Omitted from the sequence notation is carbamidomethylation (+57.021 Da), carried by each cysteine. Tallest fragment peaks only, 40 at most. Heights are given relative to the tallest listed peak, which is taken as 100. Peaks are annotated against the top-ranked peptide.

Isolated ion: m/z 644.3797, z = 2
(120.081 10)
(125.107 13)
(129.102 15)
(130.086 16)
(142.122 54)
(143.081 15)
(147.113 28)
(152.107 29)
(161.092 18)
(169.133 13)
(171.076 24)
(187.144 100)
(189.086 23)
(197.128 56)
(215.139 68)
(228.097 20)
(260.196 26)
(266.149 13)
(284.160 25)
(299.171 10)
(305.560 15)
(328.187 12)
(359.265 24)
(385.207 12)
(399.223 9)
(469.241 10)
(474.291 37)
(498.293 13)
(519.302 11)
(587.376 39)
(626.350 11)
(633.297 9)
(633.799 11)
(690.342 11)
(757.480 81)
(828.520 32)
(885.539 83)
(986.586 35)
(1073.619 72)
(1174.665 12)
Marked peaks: 147.113 is y1, 260.196 is y2, 359.265 is y3, 474.291 is y4, 587.376 is y5, 757.480 is y7, 828.520 is y8, 885.539 is y9, 986.586 is y10, 1073.619 is y11, 1174.665 is y12, 215.139 is b2, 129.102 is y1-H2O, 130.086 is y1-NH3, 197.128 is b2-H2O, 284.160 is b3-H2O, 385.207 is b4-H2O, 187.144 is a2, 161.092 is int. TS-CO, 171.076 is int. TS-H2O, 189.086 is int. TS, 299.171 is int. GAGI, 328.187 is int. IDV, 399.223 is int. GIID
Putative IDs:
1) LTSTGAGIIDVIK | confident, 99%
PTMs: none; Monoisotopic mass: 1286.7446 Da; Matched intensity: 77%; Bond coverage: 11 of 12; Protein match: Chitinase-like protein 3 (Chil3, O35744); Location: 180-192; Organism: Mus musculus; Measured neutral mass: 1286.745 Da; Residues the ladder does not order: G7-I8

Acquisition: Sample source (organism): Mus musculus. Protease: trypsin. Fragmented using HCD.